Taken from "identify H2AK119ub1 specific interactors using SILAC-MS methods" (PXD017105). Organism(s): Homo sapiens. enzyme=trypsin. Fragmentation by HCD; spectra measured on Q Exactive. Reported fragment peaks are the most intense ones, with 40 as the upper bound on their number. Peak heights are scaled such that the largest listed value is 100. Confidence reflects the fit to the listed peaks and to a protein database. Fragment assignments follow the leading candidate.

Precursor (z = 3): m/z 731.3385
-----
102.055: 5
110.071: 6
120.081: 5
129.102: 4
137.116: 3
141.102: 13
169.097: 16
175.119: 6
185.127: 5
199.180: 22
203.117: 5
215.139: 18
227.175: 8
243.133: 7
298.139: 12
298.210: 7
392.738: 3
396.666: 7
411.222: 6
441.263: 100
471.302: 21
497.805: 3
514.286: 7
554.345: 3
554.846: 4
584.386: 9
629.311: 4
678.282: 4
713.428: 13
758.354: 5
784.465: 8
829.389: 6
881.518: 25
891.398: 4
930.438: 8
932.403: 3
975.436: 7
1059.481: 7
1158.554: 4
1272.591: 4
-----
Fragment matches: 185.13 -> y(1) | 298.21 -> y(2) | 514.29 -> y(4) | 629.31 -> y(5) | 758.35 -> y(6) | 829.39 -> y(7) | 930.44 -> y(8) | 1059.48 -> y(9) | 1158.55 -> y(10) | 1272.59 -> y(11) | 891.40 -> y(15)^2+ | 975.44 -> y(17)^2+ | 243.13 -> b(2) | 411.22 -> b(4) | 215.14 -> a(2) | 298.14 -> internal EPA | 678.28 -> internal PANEEH | 102.06 -> immonium E | 110.07 -> immonium H
Proposed peptides:
1. LEPANEEHNVETAEDSEIR(+10), probability 99%
Calculated mass: 2190.9905 Da
Precursor error: +1.5 ppm
Protein's organism: Homo sapiens
Precursor neutral mass: 2190.994 Da